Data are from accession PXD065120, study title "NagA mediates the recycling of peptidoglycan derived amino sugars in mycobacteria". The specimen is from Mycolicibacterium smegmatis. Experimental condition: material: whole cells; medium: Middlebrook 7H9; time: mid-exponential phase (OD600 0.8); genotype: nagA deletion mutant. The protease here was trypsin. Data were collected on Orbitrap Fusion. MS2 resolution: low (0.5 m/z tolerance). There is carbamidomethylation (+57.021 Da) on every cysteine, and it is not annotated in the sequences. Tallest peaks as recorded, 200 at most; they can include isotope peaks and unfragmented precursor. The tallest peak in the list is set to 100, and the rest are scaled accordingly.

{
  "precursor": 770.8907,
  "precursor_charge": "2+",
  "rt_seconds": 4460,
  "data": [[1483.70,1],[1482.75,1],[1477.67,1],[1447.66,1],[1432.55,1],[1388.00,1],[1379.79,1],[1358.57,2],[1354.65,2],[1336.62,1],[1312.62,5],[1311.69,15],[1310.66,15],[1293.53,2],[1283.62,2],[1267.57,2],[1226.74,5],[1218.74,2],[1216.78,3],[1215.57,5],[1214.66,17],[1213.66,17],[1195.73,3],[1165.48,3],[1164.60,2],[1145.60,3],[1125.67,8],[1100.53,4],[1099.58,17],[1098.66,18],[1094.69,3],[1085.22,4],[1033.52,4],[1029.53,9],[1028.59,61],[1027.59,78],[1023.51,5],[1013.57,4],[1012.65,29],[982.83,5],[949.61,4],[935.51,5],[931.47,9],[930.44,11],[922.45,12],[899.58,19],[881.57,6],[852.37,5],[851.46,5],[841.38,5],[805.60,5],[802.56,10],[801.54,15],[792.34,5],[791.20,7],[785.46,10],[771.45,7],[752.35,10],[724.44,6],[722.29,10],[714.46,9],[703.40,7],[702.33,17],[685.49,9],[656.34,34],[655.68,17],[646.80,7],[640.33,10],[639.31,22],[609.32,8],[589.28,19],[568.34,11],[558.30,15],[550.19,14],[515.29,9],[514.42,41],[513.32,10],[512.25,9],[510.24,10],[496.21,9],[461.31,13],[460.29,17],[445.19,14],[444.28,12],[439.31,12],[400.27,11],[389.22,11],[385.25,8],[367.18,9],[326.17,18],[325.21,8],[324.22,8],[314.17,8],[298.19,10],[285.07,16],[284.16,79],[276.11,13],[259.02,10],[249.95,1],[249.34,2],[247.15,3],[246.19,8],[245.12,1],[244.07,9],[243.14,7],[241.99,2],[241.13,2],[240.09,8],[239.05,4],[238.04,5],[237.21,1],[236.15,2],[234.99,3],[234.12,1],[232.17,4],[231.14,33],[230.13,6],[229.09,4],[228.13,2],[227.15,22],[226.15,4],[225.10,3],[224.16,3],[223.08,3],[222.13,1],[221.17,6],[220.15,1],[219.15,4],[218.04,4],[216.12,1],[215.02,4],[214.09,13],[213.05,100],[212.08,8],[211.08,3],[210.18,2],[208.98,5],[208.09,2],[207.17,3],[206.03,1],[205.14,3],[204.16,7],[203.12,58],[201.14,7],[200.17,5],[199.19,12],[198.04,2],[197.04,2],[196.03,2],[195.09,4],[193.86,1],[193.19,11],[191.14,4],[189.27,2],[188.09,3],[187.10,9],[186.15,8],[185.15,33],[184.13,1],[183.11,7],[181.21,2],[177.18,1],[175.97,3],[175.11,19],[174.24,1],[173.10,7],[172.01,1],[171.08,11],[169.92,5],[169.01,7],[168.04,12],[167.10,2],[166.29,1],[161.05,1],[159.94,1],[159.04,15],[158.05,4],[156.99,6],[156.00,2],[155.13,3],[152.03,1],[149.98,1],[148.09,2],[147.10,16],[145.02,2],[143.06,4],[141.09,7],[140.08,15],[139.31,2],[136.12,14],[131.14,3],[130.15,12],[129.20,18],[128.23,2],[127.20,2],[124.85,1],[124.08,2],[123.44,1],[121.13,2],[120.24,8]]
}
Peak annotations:
147.10 → y1 +K
276.11 → y2 +E
389.22 → y3 +I
460.29 → y4 +A
589.28 → y5 +E
702.33 → y6 +I
801.54 → y7 +V
930.44 → y8 +E
1027.59 → y9 +P
514.42 → y9++
1098.66 → y10 +A
1213.66 → y11 +D
1310.66 → y12 +P
656.34 → y12++
231.14 → b2 +TE
129.20 → y1-H2O
1195.73 → y11-H2O
213.05 → b2-H2O
496.21 → b5-H2O
722.29 → b7-H2O
203.12 → a2
703.40 → y6 13C
802.56 → y7 13C
1028.59 → y9 13C
Shortlist:
#1 TEPDAPEVIEAIEK (0.99)
Modifications: none
Calculated monoisotopic mass: 1539.7668 Da
Mass error: +0.0 ppm
Intensity explained: 35%
Species: Mycolicibacterium smegmatis